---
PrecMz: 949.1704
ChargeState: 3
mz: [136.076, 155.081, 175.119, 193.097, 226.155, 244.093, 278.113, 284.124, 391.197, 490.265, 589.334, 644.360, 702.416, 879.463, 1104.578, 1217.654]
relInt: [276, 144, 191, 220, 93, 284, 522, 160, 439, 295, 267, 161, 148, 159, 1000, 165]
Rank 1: (cam)-YGIVVIDEC(cam)PGVGIVLPQSFGNVSLR (confidence 0.40); else other (confidence 0.60)
Observed mass: 2844.489 Da
Fragment annotation:
136.076 imm(Y)
155.081 PG internal
175.119 y1
193.097 a1
278.113 b2
391.197 b3
490.265 b4
589.334 b5
702.416 b6
879.463 y8
1104.578 y10
1217.654 y11

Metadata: The biological source of the sample is Rattus norvegicus. Conditions of this sample: method: nanoLC-MS/MS, data-dependent acquisition, label-free. Cleaved with trypsin.